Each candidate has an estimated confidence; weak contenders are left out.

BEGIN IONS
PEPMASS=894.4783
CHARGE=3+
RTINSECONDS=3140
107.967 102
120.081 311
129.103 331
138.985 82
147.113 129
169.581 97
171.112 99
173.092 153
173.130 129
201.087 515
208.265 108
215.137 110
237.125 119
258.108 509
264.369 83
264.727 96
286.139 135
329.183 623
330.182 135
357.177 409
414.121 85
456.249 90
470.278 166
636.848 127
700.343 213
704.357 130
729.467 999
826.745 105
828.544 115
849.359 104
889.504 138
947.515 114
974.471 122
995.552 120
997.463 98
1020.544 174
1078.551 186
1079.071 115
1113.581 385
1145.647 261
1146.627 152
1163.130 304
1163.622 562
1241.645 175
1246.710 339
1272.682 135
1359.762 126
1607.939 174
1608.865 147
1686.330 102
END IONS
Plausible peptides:
1) AEGVVADFDGLFTLTTSEVPPFKLK, 0.99
Chemical formula: C125H193N27O38 | Precursor mass error: +4.9 ppm | Share of listed intensity explained: 68% | Bonds covered: 12 of 24 | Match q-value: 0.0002 | Protein's organism: Cellulophaga lytica | Residues whose order the peaks leave open: A1-E2, A6-D7, F8-D9, G10-T13, T16-E18, P20-L24
Assignments: 120.08: Imm-F | 129.10: y1-18 | 147.11: y1 | 171.11: int VA | 173.09: a2 | 201.09: b2 | 215.14: int TL | 258.11: b3 | 286.14: int EGV | 329.18: a4 | 357.18: b4 | 456.25: b5 | 470.28: y8-18^2 | 729.47: y6 | 828.54: y7 | 889.50: y16^2 | 1020.54: y18^2 | 1113.58: y20^2 | 1145.65: y10 | 1163.13: y21^2 | 1163.62: y21^2+i | 1246.71: y11 | 1359.76: y12

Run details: Species listed for the study: Cellulophaga lytica and Pseudosulfitobacter pseudonitzschiae. Conditions of this sample: material: cells from agar colonies; medium: RMAR agar (1.2% agar). Peptides were generated by digestion with trypsin. The fragmentation method was HCD, and the measurements were made on Orbitrap Exploris 480.